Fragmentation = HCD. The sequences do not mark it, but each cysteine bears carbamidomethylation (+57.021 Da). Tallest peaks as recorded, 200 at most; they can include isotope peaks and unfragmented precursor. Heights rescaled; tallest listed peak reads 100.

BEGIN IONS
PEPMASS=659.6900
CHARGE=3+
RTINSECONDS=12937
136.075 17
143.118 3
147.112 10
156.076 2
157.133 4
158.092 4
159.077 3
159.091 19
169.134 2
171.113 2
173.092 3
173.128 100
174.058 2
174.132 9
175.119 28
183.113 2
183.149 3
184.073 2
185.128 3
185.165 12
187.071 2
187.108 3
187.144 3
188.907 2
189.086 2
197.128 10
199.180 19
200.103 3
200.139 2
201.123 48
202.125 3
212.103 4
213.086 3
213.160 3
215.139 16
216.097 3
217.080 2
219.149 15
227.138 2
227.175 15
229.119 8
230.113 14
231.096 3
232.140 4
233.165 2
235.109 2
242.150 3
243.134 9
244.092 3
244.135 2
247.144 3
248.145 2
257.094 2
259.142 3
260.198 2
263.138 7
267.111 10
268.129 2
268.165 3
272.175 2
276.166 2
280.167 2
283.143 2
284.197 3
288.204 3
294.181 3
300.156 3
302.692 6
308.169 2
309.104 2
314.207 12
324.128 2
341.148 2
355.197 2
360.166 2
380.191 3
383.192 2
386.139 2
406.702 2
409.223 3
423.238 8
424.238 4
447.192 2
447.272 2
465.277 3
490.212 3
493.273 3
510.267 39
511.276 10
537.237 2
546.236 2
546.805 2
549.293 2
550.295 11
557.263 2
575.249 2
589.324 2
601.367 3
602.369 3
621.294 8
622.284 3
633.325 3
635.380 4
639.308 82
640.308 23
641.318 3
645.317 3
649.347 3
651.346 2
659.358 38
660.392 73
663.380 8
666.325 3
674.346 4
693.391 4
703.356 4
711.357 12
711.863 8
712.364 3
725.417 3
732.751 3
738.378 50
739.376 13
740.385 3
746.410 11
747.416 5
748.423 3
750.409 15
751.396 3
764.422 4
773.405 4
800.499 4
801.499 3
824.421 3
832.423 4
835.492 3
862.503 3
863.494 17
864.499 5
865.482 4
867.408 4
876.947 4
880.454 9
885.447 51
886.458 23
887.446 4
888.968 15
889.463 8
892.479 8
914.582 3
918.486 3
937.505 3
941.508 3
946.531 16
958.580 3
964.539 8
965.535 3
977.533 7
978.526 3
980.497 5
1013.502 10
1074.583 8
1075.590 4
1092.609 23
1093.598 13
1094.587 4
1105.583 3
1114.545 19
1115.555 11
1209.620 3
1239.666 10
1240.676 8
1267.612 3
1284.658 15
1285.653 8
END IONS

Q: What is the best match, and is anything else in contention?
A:
#1 SILLEHGITQFVESFTR	confident, 99%

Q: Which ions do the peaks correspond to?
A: 173.128 [a2] | 639.308 [y5] | 885.447 [y7] | 738.378 [y6] | 201.123 [b2] | 510.267 [y4] | 175.119 [y1] | 1092.609 [b10] | 640.308 [y5 M+1] | 199.180 [internal IL-CO] | 1114.545 [y9] | 863.494 [b8] | 215.139 [internal IT] | 946.531 [b9-H2O] | 1284.658 [y11] | 227.175 [internal IL] | 219.149 [internal FV-CO] | 888.968 [y15^2] | 750.409 [b7] | 230.113 [internal TQ] | 739.376 [y6 M+1] | 711.357 [y12^2] | 314.207 [b3] | 1115.555 [y9 M+1] | 267.111 [internal EH] | 1239.666 [b11] | 197.128 [internal IT-H2O] | 1013.502 [y8] | 243.134 [internal LE] | 174.132 [a2 M+1] | 880.454 [y15-NH3^2] | 621.294 [y5-H2O] | 1074.583 [b10-H2O] | 229.119 [internal VE] | 1285.653 [y11 M+1] | 1240.676 [b11 M+1] | 423.238 [y3] | 964.539 [b9] | 889.463 [y15^2 M+1] | 711.863 [y12^2 M+1] | 864.499 [b8 M+1] | 1075.590 [b10-H2O M+1] | 693.391 [b6] | 832.423 [y14^2] | 158.092 [y1-NH3] | 212.103 [internal TQ-H2O] | 424.238 [y3 M+1] | 622.284 [y5-NH3] | 187.144 [internal IT-CO] | 143.118 [internal GI-CO] | 740.385 [y6 M+2] | 1209.620 [y10-H2O] | 247.144 [internal FV] | 712.364 [y12^2 M+2] | 259.142 [y2-NH3] | 965.535 [b9 M+1] | 202.125 [b2 M+1] | 1267.612 [y11-NH3] | 380.191 [internal LEH] | 493.273 [internal LLEH] | 244.135 [internal LE M+1] | 308.169 [internal HGI] | 324.128 [internal EHG] | 276.166 [y2] | 217.080 [internal ES] | 546.805 [b10^2] | 189.086 [internal ES-CO] | 171.113 [internal GI] | 183.113 [b2-H2O] | 235.109 [internal SF]

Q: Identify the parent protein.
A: Prostaglandin G/H synthase 2 (PTGS2, P35354), residues 398 to 414.